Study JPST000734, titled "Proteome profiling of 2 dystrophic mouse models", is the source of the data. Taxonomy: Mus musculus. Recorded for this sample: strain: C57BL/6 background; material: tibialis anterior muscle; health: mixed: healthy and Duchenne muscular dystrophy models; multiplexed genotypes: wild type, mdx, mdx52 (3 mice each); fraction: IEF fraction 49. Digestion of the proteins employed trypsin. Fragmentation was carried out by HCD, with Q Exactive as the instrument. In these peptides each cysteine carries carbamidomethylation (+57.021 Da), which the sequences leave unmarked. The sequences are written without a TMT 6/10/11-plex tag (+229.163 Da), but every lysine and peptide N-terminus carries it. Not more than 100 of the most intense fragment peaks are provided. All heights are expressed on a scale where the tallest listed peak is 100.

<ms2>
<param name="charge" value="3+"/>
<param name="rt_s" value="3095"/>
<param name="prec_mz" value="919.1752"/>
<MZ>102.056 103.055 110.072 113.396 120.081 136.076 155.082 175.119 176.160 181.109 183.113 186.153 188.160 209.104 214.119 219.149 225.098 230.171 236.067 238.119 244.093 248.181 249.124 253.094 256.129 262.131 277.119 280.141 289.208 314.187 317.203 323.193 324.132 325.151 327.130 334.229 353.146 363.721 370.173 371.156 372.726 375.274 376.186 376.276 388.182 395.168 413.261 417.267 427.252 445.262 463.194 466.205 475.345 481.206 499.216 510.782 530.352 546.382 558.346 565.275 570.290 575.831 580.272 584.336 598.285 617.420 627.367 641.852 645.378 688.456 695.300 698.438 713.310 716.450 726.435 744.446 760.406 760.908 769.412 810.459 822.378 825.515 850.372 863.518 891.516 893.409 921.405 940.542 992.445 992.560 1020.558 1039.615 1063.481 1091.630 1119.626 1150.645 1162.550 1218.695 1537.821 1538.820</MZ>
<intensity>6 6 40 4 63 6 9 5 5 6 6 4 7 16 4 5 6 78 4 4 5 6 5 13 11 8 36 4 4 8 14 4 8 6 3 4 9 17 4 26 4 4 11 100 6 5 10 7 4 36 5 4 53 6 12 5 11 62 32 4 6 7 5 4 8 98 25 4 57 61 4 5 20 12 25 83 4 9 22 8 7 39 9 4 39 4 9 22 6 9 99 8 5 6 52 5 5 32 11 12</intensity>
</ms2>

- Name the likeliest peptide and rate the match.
  SQLSVFEVVPGTDQVDHAAAVK, 99%

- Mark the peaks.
  - y1, 376.276
- b7, 1020.558
- y4, 617.420
- b5, 744.446
- whole tag, 230.171
- immonium F, 120.081
- y3, 546.382
- y5, 688.456
- b4, 645.378
- y2, 475.345
- b8, 1119.626
- immonium H, 110.072
- y6, 825.515
- b6, 891.516
- int FE, 277.119
- b2, 445.262
- b9, 1218.695
- b3, 558.346
- int PGTD, 371.156
- b4-H2O, 627.367
- b5-H2O, 726.435
- y7, 940.542
- y13 2+, 769.412
- int HA, 209.104
- b1, 317.203
- int DH, 253.094
- y13 isotope, 1538.820
- int PGTDQ, 499.216
- a5, 716.450
- int VFE, 376.186
- a3, 530.352
- int PGT, 256.129
- y13, 1537.821
- y6 2+, 413.261
- int PG, 155.082
- a7, 992.560
- int DHA, 324.132
- y8, 1039.615
- int PGTDQV, 598.285
- y9-NH3 2+, 575.831
- a2, 417.267
- immonium E, 102.056
- int HA-CO, 181.109
- a8, 1091.630
- int DH-CO, 225.098
- int DHAA, 395.168
- y9-NH3, 1150.645
- int FE-CO, 249.124
- int DQ, 244.093
- a1, 289.208
- a6, 863.518
- y13-H2O 2+, 760.406
- int PGT-H2O, 238.119
- y9 2+, 584.336
- b2-H2O, 427.252
- y10 2+, 641.852
- int HAA, 280.141
- int AAA, 214.119

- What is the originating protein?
  Germinal-center associated nuclear protein (Mcm3ap, Q9WUU9), residues 646 to 667.